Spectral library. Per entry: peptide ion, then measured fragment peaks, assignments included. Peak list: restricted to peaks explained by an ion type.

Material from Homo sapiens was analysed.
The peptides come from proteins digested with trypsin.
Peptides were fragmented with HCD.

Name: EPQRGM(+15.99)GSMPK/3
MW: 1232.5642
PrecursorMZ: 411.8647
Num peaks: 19
101.072 26 Imm-Q
102.056 14 a1
104.054 13 Imm-M
112.088 13 Imm-R-NH3
129.103 94 y1-H2O
130.087 48 y1-NH3
147.113 81 y1
209.092 35 b2-H2O
226.156 26 y2-H2O
244.166 100 y2
247.130 40 b4-H2O 2+
337.152 39 b3-H2O
375.208 9 y3
408.215 33 y8-CH4SO 2+
440.214 39 y8 2+
493.253 10 b4-H2O
495.731 14 y9-NH3 2+
519.258 22 y5
550.275 35 b5-H2O
Reliability: 98%

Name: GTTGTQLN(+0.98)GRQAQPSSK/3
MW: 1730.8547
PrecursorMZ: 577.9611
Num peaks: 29
101.072 18 Imm-Q
129.103 74 y1-H2O
130.087 40 y1-NH3
131.082 52 a2
141.066 28 b2-H2O
147.113 83 y1
159.077 67 b2
212.103 17 TQ-H2O internal
226.120 17 QP internal
230.113 17 TQ internal
234.146 27 y2
242.114 42 b3-H2O
418.231 87 y4
470.754 63 y9-H2O 2+
479.760 66 y9 2+
537.272 88 y10 2+
571.960 17 prec-H2O 3+
572.283 18 prec-NH3 3+
593.815 88 y11 2+
649.334 41 y12-NH3 2+
657.843 51 y12 2+
708.366 49 y13 2+
727.874 25 y14-H2O 2+
728.366 27 y7-NH3
736.880 100 y14 2+
778.393 24 y15-H2O 2+
787.403 76 y15 2+
1055.524 18 y10-H2O
1073.533 23 y10
Reliability: 95%

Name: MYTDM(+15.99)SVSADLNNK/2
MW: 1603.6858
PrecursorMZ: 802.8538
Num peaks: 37
129.103 9 y1-H2O
136.076 13 Imm-Y
147.113 6 y1
217.083 4 TD internal
244.129 6 y2-NH3
261.156 17 y2
263.071 6 DM(+15.99) internal
265.119 6 YT internal
267.117 100 a2
295.112 36 b2
334.144 4 M(+15.99)SV internal
358.173 7 y3-NH3
364.119 13 TDM(+15.99) internal
375.200 24 y3
380.147 5 YTD internal
396.160 16 b3
488.285 29 y4
493.178 5 b4-H2O
511.190 7 b4
547.767 4 y10 2+
603.311 21 y5
658.223 4 b5
674.350 21 y6
727.239 4 b6-H2O
744.349 6 y7-NH3
761.381 92 y7
793.848 8 prec-H2O 2+
794.349 9 prec-H2O 2+ 13C
826.318 5 b7-H2O
860.452 23 y8
947.482 42 y9
1030.522 10 y10-CH4SO
1094.518 13 y10
1145.546 11 y11-CH4SO
1209.543 15 y11
1246.598 14 y12-CH4SO
1310.589 23 y12
Reliability: 99%